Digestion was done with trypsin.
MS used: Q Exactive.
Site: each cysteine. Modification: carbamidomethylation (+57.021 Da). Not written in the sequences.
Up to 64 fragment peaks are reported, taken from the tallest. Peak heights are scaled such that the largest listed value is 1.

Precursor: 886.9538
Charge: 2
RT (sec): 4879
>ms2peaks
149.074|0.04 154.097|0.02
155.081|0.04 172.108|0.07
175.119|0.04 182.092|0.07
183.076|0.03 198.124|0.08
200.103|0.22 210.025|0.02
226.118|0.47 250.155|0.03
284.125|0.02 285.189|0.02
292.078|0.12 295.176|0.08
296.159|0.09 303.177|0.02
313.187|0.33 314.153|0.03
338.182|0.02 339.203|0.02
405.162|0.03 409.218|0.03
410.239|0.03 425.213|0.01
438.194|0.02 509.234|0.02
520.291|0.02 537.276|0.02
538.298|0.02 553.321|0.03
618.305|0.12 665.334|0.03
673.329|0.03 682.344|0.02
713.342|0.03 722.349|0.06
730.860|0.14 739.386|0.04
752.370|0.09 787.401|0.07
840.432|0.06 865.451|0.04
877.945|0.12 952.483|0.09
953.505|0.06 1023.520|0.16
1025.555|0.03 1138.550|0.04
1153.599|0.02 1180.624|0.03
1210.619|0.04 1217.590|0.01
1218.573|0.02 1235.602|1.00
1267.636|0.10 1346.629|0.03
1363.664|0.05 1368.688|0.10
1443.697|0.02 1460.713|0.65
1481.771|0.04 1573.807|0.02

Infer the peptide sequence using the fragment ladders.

A precursor at m/z 886.9538 with charge 2+ means a neutral mass of 1771.893 Da.

y fragments, read from the C-terminus, starting with one water and one proton (19.018):
y1 175.119: +156.101 = R
y2 338.182: +163.063 = Y
y3 409.218: +71.036 = A
y4 537.276: +128.058 = Q
y5 665.334: +128.058 = Q
y6 752.370: +87.036 = S
y7 865.451: +113.081 = L/I
y8 952.483: +87.032 = S
y9 1023.520: +71.037 = A
y10 1138.550: +115.030 = D
y11 1235.602: +97.052 = P
y12 1363.664: +128.062 = Q
y13 1460.713: +97.049 = P
y14 1573.807: +113.094 = L/I
Subtracting the last y ion from MH+: 199.09 = a gap that could be A + Q

We read the b series from the N-terminus, starting from a proton (1.007):
b2 200.103: +199.096 = a gap that could be A + Q
b3 313.187: +113.084 = L/I
b4 410.239: +97.052 = P
b5 538.298: +128.059 = Q

That gives <199.096>LPQPDASLSQQAYR; these steps do not settle the rest. L stands for leucine or isoleucine, which have the same mass.

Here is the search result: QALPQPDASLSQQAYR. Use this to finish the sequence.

QA accounts for the 199.096 gap (calc. 199.096).
Peptide mass: 1771.885 Da (calculated).

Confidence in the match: 99%
Labelled peaks:
ion	m/z
a2	172.108
y1	175.119
b2-H2O	182.092
b2-NH3	183.076
PQ-CO internal	198.124
b2	200.103
PQ internal	226.118
PDA internal	284.125
a3	285.189
b3-H2O	295.176
b3-NH3	296.159
b3	313.187
y2	338.182
LPQ internal	339.203
y3	409.218
b4	410.239
PQPDA internal	509.234
b5-H2O	520.291
y4	537.276
b5	538.298
y11++	618.305
y5	665.334
y12-H2O++	673.329
y13-NH3++	722.349
y13++	730.860
y6	752.370
y14++	787.401
y7	865.451
prec-H2O++	877.945
y8	952.483
y9	1023.520
y10	1138.550
y11-H2O	1217.590
y11-NH3	1218.573
y11	1235.602
y12-NH3	1346.629
y12	1363.664
y13-NH3	1443.697
y13	1460.713
y14	1573.807
Further peaks fit a co-eluting peptide: MCITGGEALTGEHLQR, 2+, precursor 886.92. Ions: b2 292.078, y2 303.177, b3 405.162, y4 553.321, y6 739.386, y7 840.432, y10 1153.599, y11 1210.619, y12 1267.636, y13 1368.688, y14 1481.771